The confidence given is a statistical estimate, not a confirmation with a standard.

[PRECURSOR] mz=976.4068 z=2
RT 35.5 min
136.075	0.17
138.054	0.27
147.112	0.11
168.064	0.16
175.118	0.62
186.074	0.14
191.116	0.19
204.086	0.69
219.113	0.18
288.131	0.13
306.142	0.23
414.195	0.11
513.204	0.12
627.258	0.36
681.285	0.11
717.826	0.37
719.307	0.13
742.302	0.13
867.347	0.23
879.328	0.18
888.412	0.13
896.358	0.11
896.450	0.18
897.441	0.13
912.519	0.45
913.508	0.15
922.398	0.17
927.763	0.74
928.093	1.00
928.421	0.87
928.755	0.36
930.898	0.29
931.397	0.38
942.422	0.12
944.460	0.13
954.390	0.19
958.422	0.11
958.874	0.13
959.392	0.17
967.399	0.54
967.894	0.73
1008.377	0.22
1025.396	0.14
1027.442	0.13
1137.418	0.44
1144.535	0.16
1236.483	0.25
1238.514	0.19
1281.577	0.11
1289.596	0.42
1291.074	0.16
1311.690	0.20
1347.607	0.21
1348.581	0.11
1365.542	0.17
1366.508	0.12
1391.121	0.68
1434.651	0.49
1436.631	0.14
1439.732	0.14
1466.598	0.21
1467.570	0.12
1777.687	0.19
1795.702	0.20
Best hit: AFSYTEVEEC[Carbamidomethyl]GC[Carbamidomethyl]MGRR 90%
Modified residues: carbamidomethylation on C10 and carbamidomethylation on C12
Formula: C79H122N24O28S3
Monoisotopic mass: 1950.8023 Da
Precursor error: -1.6 ppm
Organism: Homo sapiens
Precursor neutral mass: 1950.799 Da
Order not shown by the fragments: A1-F2, T5-E6, V7-E8, C10-R15
Ions assigned:
136.075	0.17 "immonium Y"
138.054	0.27 "none"
147.112	0.11 "none"
168.064	0.16 "none"
175.118	0.62 "y1"
186.074	0.14 "none"
191.116	0.19 "a2"
204.086	0.69 "none"
219.113	0.18 "b2"
288.131	0.13 "b3-H2O"
306.142	0.23 "b3"
414.195	0.11 "none"
513.204	0.12 "y8²⁺"
627.258	0.36 "y10²⁺"
681.285	0.11 "b6-H2O"
717.826	0.37 "none"
719.307	0.13 "y6-NH3"
742.302	0.13 "y12²⁺"
867.347	0.23 "y14²⁺"
879.328	0.18 "y7-NH3"
888.412	0.13 "none"
896.358	0.11 "y7"
896.450	0.18 "none"
897.441	0.13 "none"
912.519	0.45 "none"
913.508	0.15 "none"
922.398	0.17 "none"
927.763	0.74 "none"
928.093	1.00 "none"
928.421	0.87 "none"
928.755	0.36 "none"
930.898	0.29 "none"
931.397	0.38 "none"
942.422	0.12 "none"
944.460	0.13 "none"
954.390	0.19 "none"
958.422	0.11 "none"
958.874	0.13 "none"
959.392	0.17 "none"
967.399	0.54 "precursor-H2O²⁺"
967.894	0.73 "precursor-NH3²⁺"
1008.377	0.22 "y8-NH3"
1025.396	0.14 "y8"
1027.442	0.13 "none"
1137.418	0.44 "y9-NH3"
1144.535	0.16 "none"
1236.483	0.25 "y10-NH3"
1238.514	0.19 "none"
1281.577	0.11 "none"
1289.596	0.42 "none"
1291.074	0.16 "none"
1311.690	0.20 "none"
1347.607	0.21 "none"
1348.581	0.11 "none"
1365.542	0.17 "none"
1366.508	0.12 "none"
1391.121	0.68 "none"
1434.651	0.49 "none"
1436.631	0.14 "none"
1439.732	0.14 "none"
1466.598	0.21 "none"
1467.570	0.12 "none"
1777.687	0.19 "b15"
1795.702	0.20 "none"

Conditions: Digestion: trypsin.